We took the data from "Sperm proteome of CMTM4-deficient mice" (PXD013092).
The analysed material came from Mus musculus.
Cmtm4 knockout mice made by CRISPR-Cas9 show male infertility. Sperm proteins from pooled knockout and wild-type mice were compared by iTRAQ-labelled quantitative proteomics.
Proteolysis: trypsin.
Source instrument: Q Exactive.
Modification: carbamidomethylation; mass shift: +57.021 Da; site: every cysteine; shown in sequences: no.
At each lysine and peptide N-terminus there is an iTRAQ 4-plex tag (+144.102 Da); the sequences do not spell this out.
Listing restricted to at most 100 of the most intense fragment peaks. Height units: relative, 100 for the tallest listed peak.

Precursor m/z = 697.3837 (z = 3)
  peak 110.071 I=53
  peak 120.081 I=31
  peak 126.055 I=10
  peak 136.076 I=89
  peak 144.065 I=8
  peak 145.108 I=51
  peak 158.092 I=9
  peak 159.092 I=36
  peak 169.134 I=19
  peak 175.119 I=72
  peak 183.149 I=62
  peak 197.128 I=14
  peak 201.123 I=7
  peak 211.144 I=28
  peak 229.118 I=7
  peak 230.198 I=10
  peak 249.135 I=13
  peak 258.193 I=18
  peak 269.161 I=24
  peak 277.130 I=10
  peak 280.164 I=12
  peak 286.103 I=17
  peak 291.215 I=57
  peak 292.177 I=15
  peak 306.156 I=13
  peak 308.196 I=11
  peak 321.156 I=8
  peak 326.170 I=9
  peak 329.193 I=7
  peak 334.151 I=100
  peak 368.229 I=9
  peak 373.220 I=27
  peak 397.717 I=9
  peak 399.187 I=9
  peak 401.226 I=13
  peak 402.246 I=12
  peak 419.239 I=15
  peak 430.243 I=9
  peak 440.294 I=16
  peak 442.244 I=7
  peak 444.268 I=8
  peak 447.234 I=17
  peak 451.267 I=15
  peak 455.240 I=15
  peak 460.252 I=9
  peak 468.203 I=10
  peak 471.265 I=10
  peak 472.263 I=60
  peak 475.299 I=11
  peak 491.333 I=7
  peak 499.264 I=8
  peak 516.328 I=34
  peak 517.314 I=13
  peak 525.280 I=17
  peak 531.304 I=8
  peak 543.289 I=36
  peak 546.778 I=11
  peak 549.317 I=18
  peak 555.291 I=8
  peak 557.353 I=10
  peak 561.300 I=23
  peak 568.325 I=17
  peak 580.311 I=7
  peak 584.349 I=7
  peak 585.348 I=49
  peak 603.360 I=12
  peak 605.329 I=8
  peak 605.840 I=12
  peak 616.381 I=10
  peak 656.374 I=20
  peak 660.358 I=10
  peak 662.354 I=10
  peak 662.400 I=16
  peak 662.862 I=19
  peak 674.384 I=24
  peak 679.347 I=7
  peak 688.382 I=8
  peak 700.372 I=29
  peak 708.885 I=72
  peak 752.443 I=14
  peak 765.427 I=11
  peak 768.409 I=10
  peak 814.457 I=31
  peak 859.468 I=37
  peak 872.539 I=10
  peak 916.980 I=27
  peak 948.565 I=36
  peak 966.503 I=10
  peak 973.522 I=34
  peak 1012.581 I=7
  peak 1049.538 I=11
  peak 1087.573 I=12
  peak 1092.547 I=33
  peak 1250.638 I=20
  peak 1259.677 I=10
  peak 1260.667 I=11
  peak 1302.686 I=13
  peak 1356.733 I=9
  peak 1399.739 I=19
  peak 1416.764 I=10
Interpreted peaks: 175.119 is y1 +R, 451.267 is y3 +IY, 580.311 is y4 +E, 555.291 is y8²⁺, 660.358 is y10²⁺ +PL, 1416.764 is y11 +P, 708.885 is y11²⁺, 765.427 is y12²⁺ +I, 859.468 is y14²⁺ +ST, 916.980 is y15²⁺ +D, 258.193 is b1 +L, 373.220 is b2 +D, 460.252 is b3 +S, 561.300 is b4 +T, 674.384 is b5 +I, 158.092 is y1-NH3, 321.156 is y2-NH3, 1092.547 is y8-NH3, 546.778 is y8-NH3²⁺, 1302.686 is y10-NH3, 1399.739 is y11-NH3, 700.372 is y11-NH3²⁺, 442.244 is b3-H2O, 543.289 is b4-H2O, 656.374 is b5-H2O, 230.198 is a1, 308.196 is IPP internal, 120.081 is F immonium, 136.076 is Y immonium, 145.108 is whole tag
Ranked matches:
#1 LDSTIPPLPFREEIYR 0.99
Formula: C94[13C]3H152N23[15N]O27 | Share of listed intensity explained: 37% | Cleavages seen: 10 of 15 | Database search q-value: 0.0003 | From protein: Fatty-acid amide hydrolase 1 (Faah, O08914) | Location: 305-320 | Taxon: Mus musculus | Precursor neutral mass: 2089.129 Da